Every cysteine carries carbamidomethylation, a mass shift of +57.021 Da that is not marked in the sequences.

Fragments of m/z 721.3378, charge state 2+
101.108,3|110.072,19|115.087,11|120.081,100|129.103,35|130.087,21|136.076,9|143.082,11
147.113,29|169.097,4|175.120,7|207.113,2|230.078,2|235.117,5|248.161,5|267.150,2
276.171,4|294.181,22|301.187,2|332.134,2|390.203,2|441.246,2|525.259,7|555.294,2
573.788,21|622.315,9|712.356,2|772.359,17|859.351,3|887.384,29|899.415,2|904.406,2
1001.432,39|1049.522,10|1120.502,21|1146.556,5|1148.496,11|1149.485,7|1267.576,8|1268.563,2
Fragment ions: 147.113: y1 +K, 294.181: y2 +F, 441.246: y3 +F, 555.294: y4 +N, 143.082: b2 +AA, 772.359: b8, 887.384: b9 +D, 1001.432: b10 +N, 1148.496: b11 +F, 129.103: y1-H2O, 130.087: y1-NH3, 276.171: y2-H2O, 115.087: a2, 1120.502: a11, 230.078: int(DN), 101.108: K immonium, 120.081: F immonium
ID: AAAGRTEDDNFFK
Probability: 99%
Modifications: none; Error: -1.6 ppm; Intensity explained: 72%; Backbone bonds with an ion: 6 of 12; Protein match: Zuotin (NCU03009, Q1K934); Organism: Neurospora crassa; Order taken from the database: A3-D8

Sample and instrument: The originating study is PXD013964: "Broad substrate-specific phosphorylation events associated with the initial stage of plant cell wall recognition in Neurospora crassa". Source species: Neurospora crassa. Enzymatic digestion was performed using trypsin. Recorded on Q Exactive.